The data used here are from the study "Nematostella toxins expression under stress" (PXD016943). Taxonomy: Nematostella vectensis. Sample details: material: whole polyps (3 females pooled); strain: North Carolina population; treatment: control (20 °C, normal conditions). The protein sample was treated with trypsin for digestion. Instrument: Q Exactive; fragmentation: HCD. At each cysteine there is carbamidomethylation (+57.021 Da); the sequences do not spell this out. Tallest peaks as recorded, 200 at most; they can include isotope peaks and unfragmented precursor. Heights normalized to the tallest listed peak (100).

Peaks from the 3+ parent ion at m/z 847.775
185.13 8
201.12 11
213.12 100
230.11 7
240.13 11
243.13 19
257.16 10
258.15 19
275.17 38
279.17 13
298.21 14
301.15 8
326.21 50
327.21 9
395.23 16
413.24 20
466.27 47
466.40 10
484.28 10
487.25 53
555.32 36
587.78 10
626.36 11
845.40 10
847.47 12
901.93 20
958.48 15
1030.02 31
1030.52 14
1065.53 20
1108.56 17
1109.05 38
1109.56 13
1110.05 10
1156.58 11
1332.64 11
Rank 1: [+42.0106]-AVLSAAALLDELMGSDRDLAPDQK
Certainty: 0.90
Alternative assignments: none
PTMs: acetylation on the N-terminus; Share of listed intensity explained: 84%; Bonds covered: 11 of 23; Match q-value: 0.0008; From protein: Luc7-like protein 3 (NEMVEDRAFT_v1g137810, A7SYE8); Observed mass: 2540.303 Da
Peak labels:
mz,ion
213.12,b2
487.25,y4
326.21,b3
466.27,b5-18
275.17,y2
1109.05,y21^2 isotope
555.32,b6
901.93,y16^2
413.24,b4
243.13,int. EL
258.15,y2-17
1108.56,y21^2
395.23,b4-18
958.48,y17^2
298.21,a3
1109.56,y21^2 2nd isotope
1156.58,y22-17^2
1332.64,y12
201.12,int. LS
626.36,b7
1110.05,y21^2 3rd isotope
845.40,y15^2
484.28,b5
257.16,y2-18
327.21,int. AAAL
185.13,a2
301.15,int. SAAA
230.11,int. SAA